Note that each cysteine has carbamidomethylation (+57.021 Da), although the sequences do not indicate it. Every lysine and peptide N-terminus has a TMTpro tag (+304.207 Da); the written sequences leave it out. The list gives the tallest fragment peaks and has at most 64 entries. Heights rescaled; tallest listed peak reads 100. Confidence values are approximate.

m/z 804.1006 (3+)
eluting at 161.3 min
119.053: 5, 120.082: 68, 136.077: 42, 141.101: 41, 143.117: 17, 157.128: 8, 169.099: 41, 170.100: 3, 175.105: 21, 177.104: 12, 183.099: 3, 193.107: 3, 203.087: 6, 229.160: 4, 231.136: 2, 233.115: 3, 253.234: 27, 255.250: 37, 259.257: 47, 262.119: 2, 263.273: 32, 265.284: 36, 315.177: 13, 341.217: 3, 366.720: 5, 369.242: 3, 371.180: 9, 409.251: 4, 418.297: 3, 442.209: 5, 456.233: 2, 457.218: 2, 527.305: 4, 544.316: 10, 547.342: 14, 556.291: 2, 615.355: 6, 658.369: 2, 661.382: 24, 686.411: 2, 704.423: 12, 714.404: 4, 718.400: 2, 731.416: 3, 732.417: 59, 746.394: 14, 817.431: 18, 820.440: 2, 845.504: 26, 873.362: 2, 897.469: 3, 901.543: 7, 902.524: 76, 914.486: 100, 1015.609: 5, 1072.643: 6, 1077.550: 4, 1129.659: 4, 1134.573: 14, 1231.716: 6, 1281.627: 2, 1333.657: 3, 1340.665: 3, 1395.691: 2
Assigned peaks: y5 at 544.32 | y6 at 615.36 | y7 at 746.39 | y8 at 817.43 | y9 at 914.49 | y10 at 1077.55 | y11 at 1134.57 | y12 at 1281.63 | y14 at 1395.69 | b1 at 418.30 | b2 at 547.34 | b3 at 661.38 | b4 at 732.42 | b5 at 845.50 | b6 at 902.52 | b7 at 1015.61 | b8 at 1072.64 | b9 at 1129.66 | y9-NH3 at 897.47 | b4-H2O at 714.40 | a4 at 704.42 | int GGF at 262.12 | int LGIG at 341.22 | int PAMAA at 442.21 | F immonium at 120.08 | Y immonium at 136.08
Matches:
1. LENALGIGGFGYPAMAAINAR, firm
Mods: only the fixed ones
Calculated monoisotopic mass: 2409.2799 Da
Precursor error: +0.0 ppm
Explained intensity: 55%
Bonds covered: 16 of 20
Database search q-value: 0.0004
Taxon: Cricetulus griseus
Precursor neutral mass: 2409.280 Da
Order taken from the database: A17-R21

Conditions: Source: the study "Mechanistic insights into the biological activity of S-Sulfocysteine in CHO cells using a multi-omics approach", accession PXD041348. The sample material stems from Cricetulus griseus. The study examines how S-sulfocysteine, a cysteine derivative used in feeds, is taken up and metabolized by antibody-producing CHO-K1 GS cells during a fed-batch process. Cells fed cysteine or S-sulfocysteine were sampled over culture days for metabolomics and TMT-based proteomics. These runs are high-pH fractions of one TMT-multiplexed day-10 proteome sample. Conditions of this sample: run type: fraction series; strain: CHO-K1 GS; material: cells; extract: tryptic peptides, high pH reversed-phase fraction; fraction: fraction 4. Peptides were generated by digestion with trypsin. The instrument in this experiment was timsTOF Pro.